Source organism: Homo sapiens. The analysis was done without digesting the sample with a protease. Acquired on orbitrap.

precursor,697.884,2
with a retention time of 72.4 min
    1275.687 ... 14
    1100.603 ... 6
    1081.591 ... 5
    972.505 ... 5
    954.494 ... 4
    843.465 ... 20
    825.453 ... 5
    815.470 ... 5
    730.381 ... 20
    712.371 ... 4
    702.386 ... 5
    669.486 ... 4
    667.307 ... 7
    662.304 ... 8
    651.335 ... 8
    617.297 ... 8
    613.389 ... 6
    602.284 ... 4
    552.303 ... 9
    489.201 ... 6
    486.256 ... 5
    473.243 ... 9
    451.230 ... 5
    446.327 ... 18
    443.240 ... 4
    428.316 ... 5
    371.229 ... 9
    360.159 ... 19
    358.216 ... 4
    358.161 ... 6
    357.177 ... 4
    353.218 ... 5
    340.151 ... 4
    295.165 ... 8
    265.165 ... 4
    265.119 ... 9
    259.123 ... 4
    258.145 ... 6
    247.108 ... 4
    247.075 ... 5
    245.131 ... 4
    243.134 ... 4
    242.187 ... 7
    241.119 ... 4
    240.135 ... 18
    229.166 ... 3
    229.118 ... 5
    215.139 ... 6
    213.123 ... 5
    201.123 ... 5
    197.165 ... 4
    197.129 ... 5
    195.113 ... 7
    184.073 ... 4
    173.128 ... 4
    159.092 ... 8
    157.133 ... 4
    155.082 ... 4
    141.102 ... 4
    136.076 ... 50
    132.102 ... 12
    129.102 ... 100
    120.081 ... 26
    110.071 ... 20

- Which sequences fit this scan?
  KEIDMLLKEYL [98%]

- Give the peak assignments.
  132.102 [y1], 136.076 [immonium Y], 240.135 [b2-H2O], 241.119 [b2-NH3], 258.145 [b2], 295.165 [y2], 340.151 [int. EID-H2O], 353.218 [b3-H2O], 357.177 [b6-NH3++], 358.161 [int. EID], 358.216 [int. MLL], 360.159 [int. IDM], 371.229 [b3], 473.243 [int. IDML], 486.256 [b4], 489.201 [int. EIDM], 552.303 [y4], 617.297 [b5], 702.386 [a6], 712.371 [b6-H2O], 730.381 [b6], 815.470 [a7], 825.453 [b7-H2O], 843.465 [b7], 1100.603 [b9]

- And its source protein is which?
  Programmed cell death protein 4 (PDCD4, Q53EL6), residues 329 to 339.

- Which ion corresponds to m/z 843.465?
  Identity of m/z 843.465: b7 - the first 7 residues (KEIDMLL), charge 1+.

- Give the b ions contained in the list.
  b2, b3, b4, b5, b6, b7 and b9.